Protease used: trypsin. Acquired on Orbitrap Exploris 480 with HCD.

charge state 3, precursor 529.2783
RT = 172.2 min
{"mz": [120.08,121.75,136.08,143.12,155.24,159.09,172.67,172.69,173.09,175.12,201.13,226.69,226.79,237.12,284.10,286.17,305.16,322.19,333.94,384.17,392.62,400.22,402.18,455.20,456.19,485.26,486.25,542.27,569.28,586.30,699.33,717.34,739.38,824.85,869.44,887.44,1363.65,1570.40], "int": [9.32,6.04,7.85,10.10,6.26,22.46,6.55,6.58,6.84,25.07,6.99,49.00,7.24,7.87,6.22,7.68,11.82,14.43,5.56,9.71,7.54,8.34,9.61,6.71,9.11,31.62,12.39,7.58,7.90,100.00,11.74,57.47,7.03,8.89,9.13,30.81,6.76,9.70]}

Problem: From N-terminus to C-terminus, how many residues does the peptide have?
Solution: The peptide is 13 residues long.

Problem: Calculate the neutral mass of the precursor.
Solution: 1584.813 Da, found by subtracting 1.00728 from the m/z and multiplying the difference by 3.

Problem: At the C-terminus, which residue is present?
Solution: Arginine, written R.

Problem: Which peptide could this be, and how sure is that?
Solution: WNTALIGLMTYFR
Posterior probability: 0.99

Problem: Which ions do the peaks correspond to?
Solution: 586.30 (b5), 717.34 (y5), 485.26 (y3), 887.44 (y7), 175.12 (y1), 159.09 (W immonium), 322.19 (y2), 305.16 (y2-NH3), 699.33 (y5-H2O), 384.17 (b3-H2O), 402.18 (b3), 120.08 (F immonium), 869.44 (y7-H2O), 456.19 (b4-NH3), 400.22 (internal NTAL), 569.28 (b5-NH3), 136.08 (Y immonium), 739.38 (b7-NH3), 173.09 (internal TA), 455.20 (b4-H2O), 284.10 (b2-NH3)